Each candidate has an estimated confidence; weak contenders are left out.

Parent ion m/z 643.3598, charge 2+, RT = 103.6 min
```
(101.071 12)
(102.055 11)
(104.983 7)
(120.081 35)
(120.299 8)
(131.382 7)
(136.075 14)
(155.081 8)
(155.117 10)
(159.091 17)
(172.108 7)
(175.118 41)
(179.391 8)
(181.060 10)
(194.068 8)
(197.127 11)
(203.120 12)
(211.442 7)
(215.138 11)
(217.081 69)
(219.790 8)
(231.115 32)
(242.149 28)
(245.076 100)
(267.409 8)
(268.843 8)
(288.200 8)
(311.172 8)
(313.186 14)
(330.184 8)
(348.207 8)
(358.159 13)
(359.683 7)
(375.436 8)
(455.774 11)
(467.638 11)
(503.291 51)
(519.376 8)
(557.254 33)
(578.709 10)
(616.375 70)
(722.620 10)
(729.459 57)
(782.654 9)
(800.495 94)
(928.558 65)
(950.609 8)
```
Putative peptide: DEIQAILTNLR
Est. probability: 99%
Precursor mass error: +1.0 ppm; Backbone bonds with an ion: 8 of 10; Protein: 60S ribosomal protein L36 (bma-rpl-36, A1BQ66); Measured neutral mass: 1284.705 Da; Order not shown by the fragments: D1-E2, T8-N9
Assigned peaks:
m/z 245.08: b2
m/z 800.50: y7
m/z 616.38: y5
m/z 217.08: a2
m/z 928.56: y8
m/z 729.46: y6
m/z 503.29: y4
m/z 175.12: y1
m/z 557.25: b5
m/z 242.15: internal-IQ
m/z 313.19: internal-IQA
m/z 358.16: b3
m/z 101.07: imm. Q
m/z 455.77: y8-18^2
m/z 197.13: internal-LT-18
m/z 215.14: internal-LT
m/z 102.06: imm. E
m/z 288.20: y2

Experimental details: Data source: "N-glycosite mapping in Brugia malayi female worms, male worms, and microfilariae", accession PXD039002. Organism of origin: Brugia malayi. The study maps N-linked glycosylation sites across the proteome of the filarial parasite Brugia malayi at three host stages: adult female worms, adult male worms and microfilariae. Tryptic peptides were deglycosylated with PNGase F in 18O water, either without enrichment (total) or after Fbs1-GYR enrichment of N-glycopeptides. Each stage sample was a pooled lysate analysed in technical triplicate. Experimental condition: material: whole worms; time: adult female; treatment: PNGase F deglycosylation in 18O water; extract: total tryptic peptides (no enrichment). The proteins were cleaved with trypsin. The spectra come from Q Exactive, and fragmentation was by HCD.